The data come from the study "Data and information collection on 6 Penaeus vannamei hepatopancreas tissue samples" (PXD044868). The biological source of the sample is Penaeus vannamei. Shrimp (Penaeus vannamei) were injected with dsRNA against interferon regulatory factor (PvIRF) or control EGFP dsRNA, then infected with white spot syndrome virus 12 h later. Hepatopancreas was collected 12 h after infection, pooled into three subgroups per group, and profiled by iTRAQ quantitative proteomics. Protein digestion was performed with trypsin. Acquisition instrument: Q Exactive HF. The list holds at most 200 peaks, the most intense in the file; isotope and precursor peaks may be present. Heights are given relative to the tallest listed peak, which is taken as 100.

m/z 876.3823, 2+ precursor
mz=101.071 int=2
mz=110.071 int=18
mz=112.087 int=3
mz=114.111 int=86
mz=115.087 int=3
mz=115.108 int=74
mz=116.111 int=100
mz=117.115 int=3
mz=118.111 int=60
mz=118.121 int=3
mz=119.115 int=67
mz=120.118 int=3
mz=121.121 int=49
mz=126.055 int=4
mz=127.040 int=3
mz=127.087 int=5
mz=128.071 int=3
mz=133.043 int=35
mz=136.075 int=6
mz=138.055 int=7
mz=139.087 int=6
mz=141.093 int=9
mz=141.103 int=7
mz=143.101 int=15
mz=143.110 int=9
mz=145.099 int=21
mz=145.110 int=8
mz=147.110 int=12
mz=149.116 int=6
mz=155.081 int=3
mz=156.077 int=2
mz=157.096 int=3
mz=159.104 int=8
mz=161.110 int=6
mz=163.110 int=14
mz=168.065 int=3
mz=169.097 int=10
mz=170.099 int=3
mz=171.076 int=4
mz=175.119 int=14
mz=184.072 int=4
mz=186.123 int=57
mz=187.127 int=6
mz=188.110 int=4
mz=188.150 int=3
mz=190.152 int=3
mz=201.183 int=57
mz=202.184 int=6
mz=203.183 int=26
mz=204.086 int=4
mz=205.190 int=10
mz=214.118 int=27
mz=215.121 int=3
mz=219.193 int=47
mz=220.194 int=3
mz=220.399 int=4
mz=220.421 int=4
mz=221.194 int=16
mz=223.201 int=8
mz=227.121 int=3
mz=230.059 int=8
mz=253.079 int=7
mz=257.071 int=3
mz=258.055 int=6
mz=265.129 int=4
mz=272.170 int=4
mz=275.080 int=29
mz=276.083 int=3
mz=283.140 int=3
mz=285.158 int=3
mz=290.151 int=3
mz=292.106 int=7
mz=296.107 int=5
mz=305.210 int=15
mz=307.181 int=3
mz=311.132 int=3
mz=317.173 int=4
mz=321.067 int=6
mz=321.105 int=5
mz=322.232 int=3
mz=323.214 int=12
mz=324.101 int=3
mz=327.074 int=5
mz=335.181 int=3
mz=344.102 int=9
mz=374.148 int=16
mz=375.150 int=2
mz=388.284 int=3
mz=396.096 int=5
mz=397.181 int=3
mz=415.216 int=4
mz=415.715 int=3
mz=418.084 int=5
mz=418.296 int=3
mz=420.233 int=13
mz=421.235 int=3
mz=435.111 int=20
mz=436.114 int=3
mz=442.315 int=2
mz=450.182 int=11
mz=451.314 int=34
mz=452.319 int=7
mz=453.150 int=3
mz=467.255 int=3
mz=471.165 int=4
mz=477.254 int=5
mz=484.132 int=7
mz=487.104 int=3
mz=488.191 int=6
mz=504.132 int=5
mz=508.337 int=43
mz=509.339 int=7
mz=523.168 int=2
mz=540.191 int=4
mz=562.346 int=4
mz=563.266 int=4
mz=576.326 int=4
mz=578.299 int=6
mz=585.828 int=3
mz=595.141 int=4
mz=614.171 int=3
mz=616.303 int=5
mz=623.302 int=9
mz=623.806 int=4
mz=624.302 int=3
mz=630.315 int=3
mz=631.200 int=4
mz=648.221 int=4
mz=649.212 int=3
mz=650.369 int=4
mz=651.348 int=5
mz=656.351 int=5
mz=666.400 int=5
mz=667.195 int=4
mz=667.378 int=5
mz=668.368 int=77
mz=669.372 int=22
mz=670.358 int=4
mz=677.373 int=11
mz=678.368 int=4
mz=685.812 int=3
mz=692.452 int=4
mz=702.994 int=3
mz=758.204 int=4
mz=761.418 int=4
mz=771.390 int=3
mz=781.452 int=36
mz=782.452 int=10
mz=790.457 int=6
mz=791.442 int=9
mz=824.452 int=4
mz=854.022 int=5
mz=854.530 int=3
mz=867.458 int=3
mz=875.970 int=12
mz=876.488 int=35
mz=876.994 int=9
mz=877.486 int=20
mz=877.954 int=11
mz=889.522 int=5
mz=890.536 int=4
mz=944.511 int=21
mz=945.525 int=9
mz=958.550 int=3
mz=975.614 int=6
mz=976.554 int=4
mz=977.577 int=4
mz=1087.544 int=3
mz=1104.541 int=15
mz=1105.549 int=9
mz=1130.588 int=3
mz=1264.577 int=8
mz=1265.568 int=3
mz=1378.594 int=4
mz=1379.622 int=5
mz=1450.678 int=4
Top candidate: NVC(cam)NC(cam)C(cam)YIC(cam)GK(itraq8)
How sure: 99%
Modified residues: carbamidomethylation on C3, carbamidomethylation on C5, carbamidomethylation on C6, carbamidomethylation on C9 and an iTRAQ 8-plex tag on K11; Calculated monoisotopic mass: 1750.7566 Da; Precursor mass error: -3.7 ppm; Matched intensity: 51%; Backbone bonds with an ion: 9 of 10; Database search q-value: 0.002; From protein: Single IB domain protein (B6S691); Organism: Penaeus vannamei; Order taken from the database: N1-V2
Assignments: 114.111 [tag reporter] | 115.108 [tag reporter] | 116.111 [tag reporter] | 117.115 [tag reporter] | 118.111 [tag reporter] | 118.121 [tag reporter] | 119.115 [tag reporter] | 120.118 [tag reporter] | 121.121 [tag reporter] | 133.043 [immonium C(cam)] | 136.075 [immonium Y] | 186.123 [a2] | 187.127 [a2 iso1] | 214.118 [b2] | 215.121 [b2 iso1] | 305.210 [whole tag] | 374.148 [b3] | 375.150 [b3 iso1] | 435.111 [C(cam)NC(cam) internal] | 436.114 [C(cam)NC(cam) internal iso1] | 451.314 [y1] | 452.319 [y1 iso1] | 471.165 [b4-NH3] | 484.132 [C(cam)C(cam)Y internal] | 488.191 [b4] | 508.337 [y2] | 509.339 [y2 iso1] | 595.141 [C(cam)NC(cam)C(cam) internal] | 631.200 [b5-NH3] | 648.221 [b5] | 651.348 [y3-NH3] | 668.368 [y3] | 669.372 [y3 iso1] | 781.452 [y4] | 782.452 [y4 iso1] | 944.511 [y5] | 1104.541 [y6] | 1105.549 [y6 iso1] | 1264.577 [y7]